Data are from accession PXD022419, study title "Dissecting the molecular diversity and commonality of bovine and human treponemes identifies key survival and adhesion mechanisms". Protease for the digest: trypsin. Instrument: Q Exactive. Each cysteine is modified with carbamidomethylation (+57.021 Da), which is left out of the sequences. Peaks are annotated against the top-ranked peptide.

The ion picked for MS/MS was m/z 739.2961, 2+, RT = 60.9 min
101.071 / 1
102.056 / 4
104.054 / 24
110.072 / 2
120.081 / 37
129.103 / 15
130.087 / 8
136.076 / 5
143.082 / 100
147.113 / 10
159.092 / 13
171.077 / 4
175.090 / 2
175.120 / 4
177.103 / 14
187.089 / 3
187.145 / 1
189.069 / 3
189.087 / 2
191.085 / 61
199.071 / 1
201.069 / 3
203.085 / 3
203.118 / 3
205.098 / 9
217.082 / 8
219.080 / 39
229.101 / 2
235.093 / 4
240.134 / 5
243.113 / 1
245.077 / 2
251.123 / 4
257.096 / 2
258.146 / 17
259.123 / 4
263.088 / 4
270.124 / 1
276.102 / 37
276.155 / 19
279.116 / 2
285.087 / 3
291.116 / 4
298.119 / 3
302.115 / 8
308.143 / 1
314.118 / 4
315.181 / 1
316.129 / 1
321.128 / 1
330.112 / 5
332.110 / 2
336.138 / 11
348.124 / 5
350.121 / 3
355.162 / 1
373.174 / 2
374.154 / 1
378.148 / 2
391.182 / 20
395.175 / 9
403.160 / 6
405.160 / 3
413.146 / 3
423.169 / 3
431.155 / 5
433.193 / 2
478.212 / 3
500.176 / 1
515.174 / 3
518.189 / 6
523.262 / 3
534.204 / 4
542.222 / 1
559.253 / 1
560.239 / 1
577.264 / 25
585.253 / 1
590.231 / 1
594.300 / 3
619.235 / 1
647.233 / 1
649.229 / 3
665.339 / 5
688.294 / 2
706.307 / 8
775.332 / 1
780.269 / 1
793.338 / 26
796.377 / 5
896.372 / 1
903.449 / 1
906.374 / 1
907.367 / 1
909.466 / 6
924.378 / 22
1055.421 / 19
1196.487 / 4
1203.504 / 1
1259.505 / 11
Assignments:
m/z 147.113: y1
m/z 276.155: y2
m/z 391.182: y3
m/z 577.264: y4
m/z 706.307: y5
m/z 793.338: y6
m/z 924.378: y7
m/z 1055.421: y8
m/z 1259.505: y10
m/z 219.080: b2
m/z 276.102: b3
m/z 423.169: b4
m/z 129.103: y1-H2O
m/z 130.087: y1-NH3
m/z 258.146: y2-H2O
m/z 373.174: y3-H2O
m/z 374.154: y3-NH3
m/z 559.253: y4-H2O
m/z 560.239: y4-NH3
m/z 688.294: y5-H2O
m/z 775.332: y6-H2O
m/z 906.374: y7-H2O
m/z 201.069: b2-H2O
m/z 405.160: b4-H2O
m/z 191.085: a2
m/z 395.175: a4
m/z 177.103: GF-CO internal
m/z 189.069: MG internal
m/z 189.087: SE-CO internal
m/z 199.071: SE-H2O internal
m/z 205.098: GF internal
m/z 217.082: SE internal
m/z 235.093: MM-CO internal
m/z 245.077: DE internal
m/z 251.123: FM-CO internal
m/z 263.088: MM internal
m/z 279.116: FM internal
m/z 298.119: EW-H2O internal
m/z 302.115: WD internal
m/z 316.129: EW internal
m/z 330.112: MSE-H2O internal
m/z 332.110: MMS-H2O internal
m/z 336.138: MGF internal
m/z 348.124: MSE internal
m/z 350.121: MMS internal
m/z 403.160: SEW internal
m/z 413.146: EWD-H2O internal
m/z 431.155: EWD internal
m/z 518.189: SEWD internal
m/z 534.204: MSEW internal
m/z 102.056: imm. E
m/z 104.054: imm. M
m/z 120.081: imm. F
m/z 159.092: imm. W
Assignment: SMGFMMSEWDEK, 99%
Monoisotopic mass: 1476.5724 Da; Share of listed intensity explained: 73%; Bonds covered: 10 of 11; Order taken from the database: S1-M2